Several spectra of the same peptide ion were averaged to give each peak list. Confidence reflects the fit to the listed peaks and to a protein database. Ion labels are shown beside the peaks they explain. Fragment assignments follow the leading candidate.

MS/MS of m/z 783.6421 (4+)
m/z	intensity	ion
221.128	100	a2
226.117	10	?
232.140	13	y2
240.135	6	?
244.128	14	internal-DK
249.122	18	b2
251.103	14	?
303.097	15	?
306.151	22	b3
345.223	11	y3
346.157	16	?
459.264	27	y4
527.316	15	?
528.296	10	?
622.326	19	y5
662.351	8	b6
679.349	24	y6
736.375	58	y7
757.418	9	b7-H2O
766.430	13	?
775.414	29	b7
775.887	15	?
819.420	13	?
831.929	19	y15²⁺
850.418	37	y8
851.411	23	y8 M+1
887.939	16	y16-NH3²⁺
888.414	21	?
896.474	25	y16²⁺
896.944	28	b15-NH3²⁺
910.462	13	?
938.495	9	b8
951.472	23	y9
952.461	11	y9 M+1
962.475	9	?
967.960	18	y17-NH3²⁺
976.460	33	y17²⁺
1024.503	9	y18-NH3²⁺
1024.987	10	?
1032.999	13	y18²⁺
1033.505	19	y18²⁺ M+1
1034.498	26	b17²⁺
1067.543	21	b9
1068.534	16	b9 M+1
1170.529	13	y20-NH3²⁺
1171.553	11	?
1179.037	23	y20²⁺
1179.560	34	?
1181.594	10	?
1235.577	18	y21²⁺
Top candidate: TFGLDKLYELC[+57.0215]EIAREELTNGGYNIGR (secure)
Modifications: carbamidomethylation on C11
Molecular formula: C137H215N37O45S
Cleavages seen: 18 of 26
Protein's organism: Escherichia coli
Stretches of unproven order: T1-F2, L4-K6, I13-E17, G26-R27

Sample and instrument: Material from Escherichia coli was analysed. Method used for fragmentation: HCD.